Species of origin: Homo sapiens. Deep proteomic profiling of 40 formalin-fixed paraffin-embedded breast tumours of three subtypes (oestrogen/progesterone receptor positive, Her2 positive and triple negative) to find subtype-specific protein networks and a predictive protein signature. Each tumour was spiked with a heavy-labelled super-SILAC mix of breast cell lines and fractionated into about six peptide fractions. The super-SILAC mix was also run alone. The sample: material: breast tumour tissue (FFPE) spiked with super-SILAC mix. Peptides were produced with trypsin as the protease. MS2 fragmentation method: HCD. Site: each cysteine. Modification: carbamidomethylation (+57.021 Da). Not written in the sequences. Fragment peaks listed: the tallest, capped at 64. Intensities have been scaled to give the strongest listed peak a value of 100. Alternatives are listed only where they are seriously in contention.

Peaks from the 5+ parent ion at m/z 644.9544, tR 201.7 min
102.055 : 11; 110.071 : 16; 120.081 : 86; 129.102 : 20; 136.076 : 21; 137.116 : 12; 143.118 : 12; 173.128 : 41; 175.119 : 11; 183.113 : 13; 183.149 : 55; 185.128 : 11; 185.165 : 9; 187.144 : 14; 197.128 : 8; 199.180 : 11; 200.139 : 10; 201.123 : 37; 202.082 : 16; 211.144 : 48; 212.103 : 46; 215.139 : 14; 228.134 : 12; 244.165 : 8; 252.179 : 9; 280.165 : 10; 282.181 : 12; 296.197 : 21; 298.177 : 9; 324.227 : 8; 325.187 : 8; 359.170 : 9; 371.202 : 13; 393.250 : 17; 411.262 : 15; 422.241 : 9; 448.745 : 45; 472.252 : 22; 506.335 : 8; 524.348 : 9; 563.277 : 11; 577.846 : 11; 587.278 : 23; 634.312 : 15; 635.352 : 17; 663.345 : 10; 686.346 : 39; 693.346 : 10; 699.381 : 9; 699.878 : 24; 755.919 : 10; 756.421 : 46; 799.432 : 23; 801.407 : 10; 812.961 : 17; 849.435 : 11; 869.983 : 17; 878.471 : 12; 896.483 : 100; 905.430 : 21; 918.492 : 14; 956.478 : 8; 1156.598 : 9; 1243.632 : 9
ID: ISLPLPNFSSLNLRETNLDSLPLVDTHSK
Estimated probability: 0.90
Modified residues: none; Molecular formula: C143H234N38O46; Error: +6.7 ppm; Share of listed intensity explained: 65%; Cleavages seen: 9 of 28; Protein match: Vimentin (VIM, P08670)
Ion assignments:
| m/z | ion |
|---|---|
| 102.055 | imm(E) |
| 110.071 | imm(H) |
| 120.081 | imm(F) |
| 129.102 | y1-H2O |
| 173.128 | a2 |
| 183.113 | b2-H2O |
| 183.149 | LP-CO internal |
| 200.139 | LN-CO internal |
| 201.123 | b2 |
| 211.144 | LP internal |
| 212.103 | PN internal |
| 228.134 | LN internal |
| 280.165 | SLP-H2O internal |
| 296.197 | b3-H2O |
| 298.177 | SLP internal |
| 324.227 | LPL internal |
| 325.187 | LPN internal |
| 359.170 | PNF internal |
| 371.202 | y3 |
| 393.250 | b4-H2O |
| 411.262 | b4 |
| 422.241 | PLPN internal |
| 448.745 | y8++ |
| 472.252 | y4 |
| 506.335 | b5-H2O |
| 524.348 | b5 |
| 587.278 | y5 |
| 663.345 | PLVDTH internal |
| 686.346 | y6 |
| 799.432 | y7 |
| 878.471 | y8-H2O |
| 896.483 | y8 |